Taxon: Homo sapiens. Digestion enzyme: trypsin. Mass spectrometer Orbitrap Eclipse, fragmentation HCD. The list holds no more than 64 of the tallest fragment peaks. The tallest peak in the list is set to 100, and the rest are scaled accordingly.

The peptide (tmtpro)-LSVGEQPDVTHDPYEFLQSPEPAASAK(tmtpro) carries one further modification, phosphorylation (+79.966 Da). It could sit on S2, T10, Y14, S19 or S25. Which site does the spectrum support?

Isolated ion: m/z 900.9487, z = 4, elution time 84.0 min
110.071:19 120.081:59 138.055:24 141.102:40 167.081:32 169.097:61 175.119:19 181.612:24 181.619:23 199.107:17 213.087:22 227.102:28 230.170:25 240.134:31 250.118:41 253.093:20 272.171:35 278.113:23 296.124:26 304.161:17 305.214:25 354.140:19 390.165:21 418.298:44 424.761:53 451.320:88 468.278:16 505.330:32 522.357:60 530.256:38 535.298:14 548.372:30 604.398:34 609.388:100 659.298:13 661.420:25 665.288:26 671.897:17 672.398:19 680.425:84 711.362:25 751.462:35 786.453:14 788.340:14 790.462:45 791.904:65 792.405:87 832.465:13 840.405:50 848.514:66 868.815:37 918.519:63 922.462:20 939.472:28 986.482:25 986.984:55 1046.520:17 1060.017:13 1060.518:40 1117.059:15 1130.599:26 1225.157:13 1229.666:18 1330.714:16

The assignment to S19 agrees with b15(2+) at 986.482 and b16(2+) at 1060.017, while the assignment to Y14 does not. Placement on S19 fits y3 at 609.388, y4 at 680.425 and y6 at 848.514; placement on S25 does not. The observation of b12(2+) at 791.904, b15(2+) at 986.482 and b10 at 1330.714 is consistent with S19 and inconsistent with T10. Site = S19; peptide = (tmtpro)-LSVGEQPDVTHDPYEFLQS(ph)PEPAASAK(tmtpro).

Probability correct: 0.99
Fragment annotation: H immonium 110.071, F immonium 120.081, int(PA-CO) 141.102, int(PA) 169.097, int(PE-CO) 199.107, int(PD) 213.087, int(PE) 227.102, int(PAA) 240.134, int(HD) 253.093, intact tag 305.214, int(THD) 354.140, int(PYE) 390.165, b1 418.298, y6(2+) 424.761, y1 451.320, b2 505.330, y2 522.357, b3 604.398, y3 609.388, b4 661.420, int(PDVTHD) 665.288, y4 680.425, y5 751.462, b5 790.462, b12(2+) 791.904, b12(2+)+i 792.405, y6 848.514, b6 918.519, b15(2+) 986.482, b15(2+)+i 986.984, b16(2+) 1060.017, b8 1130.599, b9 1229.666, b10 1330.714